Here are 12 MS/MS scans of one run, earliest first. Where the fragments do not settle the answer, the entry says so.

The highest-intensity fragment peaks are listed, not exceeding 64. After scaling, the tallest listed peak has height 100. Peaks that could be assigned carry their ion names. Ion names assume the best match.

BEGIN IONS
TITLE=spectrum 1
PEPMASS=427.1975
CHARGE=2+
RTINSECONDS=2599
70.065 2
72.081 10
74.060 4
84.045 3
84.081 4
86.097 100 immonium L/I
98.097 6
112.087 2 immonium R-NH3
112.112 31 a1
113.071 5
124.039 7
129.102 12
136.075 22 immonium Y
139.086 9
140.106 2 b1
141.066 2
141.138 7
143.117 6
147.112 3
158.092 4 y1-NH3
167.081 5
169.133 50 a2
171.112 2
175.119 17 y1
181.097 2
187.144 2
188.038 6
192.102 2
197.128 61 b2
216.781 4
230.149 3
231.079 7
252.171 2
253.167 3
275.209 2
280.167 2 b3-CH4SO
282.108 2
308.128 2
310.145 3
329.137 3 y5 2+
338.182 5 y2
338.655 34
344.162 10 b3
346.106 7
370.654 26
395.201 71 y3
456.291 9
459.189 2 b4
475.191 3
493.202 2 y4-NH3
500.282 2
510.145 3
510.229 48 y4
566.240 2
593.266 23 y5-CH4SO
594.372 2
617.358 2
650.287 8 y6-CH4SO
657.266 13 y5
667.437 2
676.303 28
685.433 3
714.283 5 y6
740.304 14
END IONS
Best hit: [+26.0157]-LGM[+15.9949]DGYR
Chance of being right: 80%
Next best: none in contention

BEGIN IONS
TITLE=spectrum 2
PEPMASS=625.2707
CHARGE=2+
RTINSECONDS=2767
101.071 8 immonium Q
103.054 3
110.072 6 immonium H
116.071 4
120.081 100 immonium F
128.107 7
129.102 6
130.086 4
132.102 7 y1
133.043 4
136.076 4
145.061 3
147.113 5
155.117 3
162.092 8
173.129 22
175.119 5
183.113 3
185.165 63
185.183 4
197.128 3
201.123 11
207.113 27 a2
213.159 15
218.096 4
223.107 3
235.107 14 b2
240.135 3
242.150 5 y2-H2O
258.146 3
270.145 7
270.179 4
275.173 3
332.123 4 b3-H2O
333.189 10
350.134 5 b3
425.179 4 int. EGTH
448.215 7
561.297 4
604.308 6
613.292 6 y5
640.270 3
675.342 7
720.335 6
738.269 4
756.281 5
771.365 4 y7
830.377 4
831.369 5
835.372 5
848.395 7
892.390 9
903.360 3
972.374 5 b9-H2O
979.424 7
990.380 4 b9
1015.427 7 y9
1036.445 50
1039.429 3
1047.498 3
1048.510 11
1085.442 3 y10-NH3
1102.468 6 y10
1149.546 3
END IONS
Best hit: FSDEGTHESQI
Chance of being right: 98%
Next best: none in contention
Mods: none | Source protein: Apolipoprotein B-100 (APOB, P04114)

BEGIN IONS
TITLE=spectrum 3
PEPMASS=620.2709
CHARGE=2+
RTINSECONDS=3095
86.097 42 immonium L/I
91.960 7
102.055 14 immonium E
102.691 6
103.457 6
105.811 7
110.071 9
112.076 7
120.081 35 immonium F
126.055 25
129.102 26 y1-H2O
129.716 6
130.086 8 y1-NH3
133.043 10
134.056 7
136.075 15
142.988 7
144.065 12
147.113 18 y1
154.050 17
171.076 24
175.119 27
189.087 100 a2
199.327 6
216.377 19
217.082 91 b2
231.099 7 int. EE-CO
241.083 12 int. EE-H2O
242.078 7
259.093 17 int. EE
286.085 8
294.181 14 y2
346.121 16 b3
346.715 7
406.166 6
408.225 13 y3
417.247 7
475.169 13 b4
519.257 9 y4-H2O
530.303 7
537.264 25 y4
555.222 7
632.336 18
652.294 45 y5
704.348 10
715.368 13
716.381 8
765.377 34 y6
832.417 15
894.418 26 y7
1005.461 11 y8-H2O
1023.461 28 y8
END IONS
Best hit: SEEEIDENFK
Chance of being right: 99%
Next best: none in contention
Mods: none | Source protein: Calpain-1 catalytic subunit (CAPN1, P07384)

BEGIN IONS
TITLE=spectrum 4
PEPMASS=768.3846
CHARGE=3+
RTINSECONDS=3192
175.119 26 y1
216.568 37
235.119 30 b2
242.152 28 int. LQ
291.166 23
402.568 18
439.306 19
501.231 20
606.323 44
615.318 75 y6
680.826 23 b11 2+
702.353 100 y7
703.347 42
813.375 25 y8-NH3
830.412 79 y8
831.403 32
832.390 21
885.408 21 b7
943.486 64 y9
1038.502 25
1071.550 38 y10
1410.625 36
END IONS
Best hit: PHSRPYM[+15.9949]AYLQIQSPAGQSR
Chance of being right: 85%
Next best: none in contention
Mods: oxidation on M7 | Source protein: Cathepsin G (CTSG, P08311)

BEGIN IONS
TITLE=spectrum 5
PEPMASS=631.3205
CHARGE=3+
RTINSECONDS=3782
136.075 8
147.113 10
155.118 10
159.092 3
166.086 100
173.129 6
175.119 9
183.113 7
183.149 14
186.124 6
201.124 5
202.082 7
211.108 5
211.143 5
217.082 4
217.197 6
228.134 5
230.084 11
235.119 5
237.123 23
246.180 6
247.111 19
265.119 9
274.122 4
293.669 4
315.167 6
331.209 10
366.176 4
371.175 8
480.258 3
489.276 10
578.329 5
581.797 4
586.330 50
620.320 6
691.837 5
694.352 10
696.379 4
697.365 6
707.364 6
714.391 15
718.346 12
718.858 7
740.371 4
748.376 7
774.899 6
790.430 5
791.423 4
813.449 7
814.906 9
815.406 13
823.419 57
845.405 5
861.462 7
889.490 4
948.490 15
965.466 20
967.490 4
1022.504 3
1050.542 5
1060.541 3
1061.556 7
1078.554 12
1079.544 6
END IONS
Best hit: unassigned

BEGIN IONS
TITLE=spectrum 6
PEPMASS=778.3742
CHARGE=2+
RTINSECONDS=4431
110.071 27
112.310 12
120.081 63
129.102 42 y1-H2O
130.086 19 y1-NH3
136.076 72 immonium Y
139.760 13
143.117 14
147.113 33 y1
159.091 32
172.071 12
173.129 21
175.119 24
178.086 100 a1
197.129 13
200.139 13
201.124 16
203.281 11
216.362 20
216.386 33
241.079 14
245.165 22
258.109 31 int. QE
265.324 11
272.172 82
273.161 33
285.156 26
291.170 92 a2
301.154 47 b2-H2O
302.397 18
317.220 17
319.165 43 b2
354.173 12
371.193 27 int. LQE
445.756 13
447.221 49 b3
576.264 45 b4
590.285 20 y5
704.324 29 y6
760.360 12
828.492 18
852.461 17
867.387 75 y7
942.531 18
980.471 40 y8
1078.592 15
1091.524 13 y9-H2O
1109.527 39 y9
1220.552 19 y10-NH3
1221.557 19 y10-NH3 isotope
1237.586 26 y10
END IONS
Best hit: [+42.0106]-YLQEIYNSNNQK
Chance of being right: 85%
Next best: none in contention
Mods: acetylation on the N-terminus | Source protein: Fibrinogen gamma chain (FGG, P02679)

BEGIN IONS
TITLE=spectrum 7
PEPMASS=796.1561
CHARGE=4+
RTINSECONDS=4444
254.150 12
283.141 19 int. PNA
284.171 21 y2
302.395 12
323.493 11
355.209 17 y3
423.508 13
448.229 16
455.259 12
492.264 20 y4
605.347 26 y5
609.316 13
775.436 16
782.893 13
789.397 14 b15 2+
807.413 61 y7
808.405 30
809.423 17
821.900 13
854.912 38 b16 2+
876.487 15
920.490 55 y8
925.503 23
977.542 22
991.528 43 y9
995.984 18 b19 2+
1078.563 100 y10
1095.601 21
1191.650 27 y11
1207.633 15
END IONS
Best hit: K[+57.0215]VADALTNAVAHVDDMPNALSALSDLHAHK
Chance of being right: 15%
Next best: KVADALTNAVAH[+57.0215]VDDMPNALSALSDLHAHK, 15%; [+57.0215]-KVADALTNAVAHVDDMPNALSALSDLHAHK, 5%
Too few site-determining ions to place the modification firmly.

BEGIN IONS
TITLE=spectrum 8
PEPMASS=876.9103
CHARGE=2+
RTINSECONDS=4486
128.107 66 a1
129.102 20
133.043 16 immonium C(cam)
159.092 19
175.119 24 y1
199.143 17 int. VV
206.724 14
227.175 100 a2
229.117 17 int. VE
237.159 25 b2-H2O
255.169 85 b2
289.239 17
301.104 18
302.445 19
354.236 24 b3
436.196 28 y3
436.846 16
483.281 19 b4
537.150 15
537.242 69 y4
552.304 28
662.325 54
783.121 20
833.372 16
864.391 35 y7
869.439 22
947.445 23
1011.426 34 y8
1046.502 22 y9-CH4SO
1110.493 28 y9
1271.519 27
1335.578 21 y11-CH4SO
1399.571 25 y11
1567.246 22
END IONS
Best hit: [+42.0106]-LVVEC[+57.0215]VM[+15.9949]NNVTC[+57.0215]TR
Chance of being right: 85%
Next best: none in contention
Mods: acetylation on the N-terminus, carbamidomethylation on C5, oxidation on M7 and carbamidomethylation on C12 | Source protein: Fatty acid-binding protein 5 (FABP5, Q01469)

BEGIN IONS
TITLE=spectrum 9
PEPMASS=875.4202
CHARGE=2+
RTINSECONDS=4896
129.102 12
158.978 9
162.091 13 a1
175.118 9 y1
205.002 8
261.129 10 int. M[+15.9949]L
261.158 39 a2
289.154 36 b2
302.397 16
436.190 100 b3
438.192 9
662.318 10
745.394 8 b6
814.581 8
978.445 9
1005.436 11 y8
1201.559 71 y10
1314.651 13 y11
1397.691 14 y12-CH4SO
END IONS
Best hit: [+26.0157]-YVM[+15.9949]LPVADQDQC[+57.0215]IR
Chance of being right: 35%
Next best: none in contention

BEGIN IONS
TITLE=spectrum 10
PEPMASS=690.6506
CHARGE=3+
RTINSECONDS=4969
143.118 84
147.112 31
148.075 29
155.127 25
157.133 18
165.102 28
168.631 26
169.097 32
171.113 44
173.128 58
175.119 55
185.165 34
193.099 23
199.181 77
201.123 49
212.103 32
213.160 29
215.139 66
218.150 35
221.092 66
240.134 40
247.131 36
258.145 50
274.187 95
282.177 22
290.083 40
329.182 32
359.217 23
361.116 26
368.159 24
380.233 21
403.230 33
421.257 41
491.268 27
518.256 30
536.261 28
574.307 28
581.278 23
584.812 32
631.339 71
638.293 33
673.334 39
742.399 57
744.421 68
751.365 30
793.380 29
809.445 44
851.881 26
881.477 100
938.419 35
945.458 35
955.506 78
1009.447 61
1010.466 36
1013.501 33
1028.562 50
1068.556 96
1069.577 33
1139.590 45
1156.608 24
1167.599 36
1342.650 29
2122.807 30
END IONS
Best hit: no reliable match

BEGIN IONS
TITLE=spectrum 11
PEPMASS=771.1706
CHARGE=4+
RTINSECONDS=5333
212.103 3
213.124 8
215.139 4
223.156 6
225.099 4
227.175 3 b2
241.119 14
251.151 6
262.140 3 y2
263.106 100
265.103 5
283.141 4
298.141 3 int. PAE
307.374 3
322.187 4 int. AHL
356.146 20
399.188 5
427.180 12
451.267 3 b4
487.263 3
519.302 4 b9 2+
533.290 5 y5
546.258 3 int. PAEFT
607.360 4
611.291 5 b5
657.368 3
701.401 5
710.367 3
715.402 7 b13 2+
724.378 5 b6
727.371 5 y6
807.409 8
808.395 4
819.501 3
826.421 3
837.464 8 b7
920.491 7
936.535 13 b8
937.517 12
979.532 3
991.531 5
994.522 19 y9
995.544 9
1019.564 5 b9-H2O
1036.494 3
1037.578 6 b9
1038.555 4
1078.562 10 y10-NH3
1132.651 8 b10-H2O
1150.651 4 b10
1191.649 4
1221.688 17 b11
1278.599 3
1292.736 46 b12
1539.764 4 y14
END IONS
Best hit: LLSHC[+57.0215]LLVTLAAHLPAEFTPAVH[+57.0215]ASLDK
Chance of being right: 70%
Next best: none in contention

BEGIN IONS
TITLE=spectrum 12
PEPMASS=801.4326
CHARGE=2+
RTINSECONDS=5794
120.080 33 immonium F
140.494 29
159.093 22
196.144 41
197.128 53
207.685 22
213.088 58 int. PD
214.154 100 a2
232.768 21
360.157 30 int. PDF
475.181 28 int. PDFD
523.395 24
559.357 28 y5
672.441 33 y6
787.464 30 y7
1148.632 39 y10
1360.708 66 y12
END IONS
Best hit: QIPDFDVDLGTILR
Chance of being right: 90%
Next best: none in contention
Mods: none | Source protein: Apolipoprotein B-100 (APOB, P04114)

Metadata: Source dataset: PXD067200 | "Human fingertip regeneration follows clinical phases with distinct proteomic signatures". In terms of species, the sample is from Homo sapiens. Human fingertip amputations were treated with a silicone finger cap with a reservoir from which wound fluid was collected at regular intervals during regeneration. Wound fluid proteomes were profiled by gel-based LC-MS/MS to characterize four clinically defined regeneration phases (coagulation, hypergranulation, proliferation, epithelialization). Each wound fluid sample was separated on a gel and cut into several regions that were measured separately. Sample details: material: wound fluid; clinical group: fingertip amputation wound; treatment: silicone finger cap. Digestion protease: trypsin. The peptides were measured on Q Exactive HF.